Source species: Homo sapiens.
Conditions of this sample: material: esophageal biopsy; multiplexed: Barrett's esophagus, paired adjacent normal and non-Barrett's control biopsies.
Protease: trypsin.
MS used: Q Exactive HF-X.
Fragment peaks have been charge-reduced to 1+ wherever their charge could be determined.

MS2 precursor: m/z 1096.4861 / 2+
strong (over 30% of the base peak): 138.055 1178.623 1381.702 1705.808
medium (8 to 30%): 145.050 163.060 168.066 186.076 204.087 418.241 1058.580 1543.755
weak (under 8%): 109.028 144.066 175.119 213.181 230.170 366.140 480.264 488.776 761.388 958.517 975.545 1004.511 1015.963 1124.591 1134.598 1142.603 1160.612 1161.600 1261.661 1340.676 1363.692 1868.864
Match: [TMT6plex]-VN[Glycan:HexNAc2Hex5]DTAAR - 0.90
Formula: C83[13C]4H147N14[15N]O49 | Calculated mass: 2190.9577 Da | Precursor mass error: -0.0 ppm | Backbone bonds with an ion: 2 of 6 | Species: Homo sapiens | Observed mass: 2190.958 Da
Annotation:
| m/z | ion |
|---|---|
| 175.119 | y1 |
| 418.241 | y4 |
| 138.055 | oxonium HexNAc fragment |
| 144.066 | oxonium HexNAc fragment |
| 168.066 | oxonium HexNAc-2H2O |
| 186.076 | oxonium HexNAc-H2O |
| 204.087 | oxonium HexNAc |
| 366.140 | oxonium HexHexNAc |
| 975.545 | Y0 |
| 1178.623 | Y1 |
| 1381.702 | Y2 |
| 1543.755 | Y3 |
| 1705.808 | Y4 |
| 230.170 | whole tag |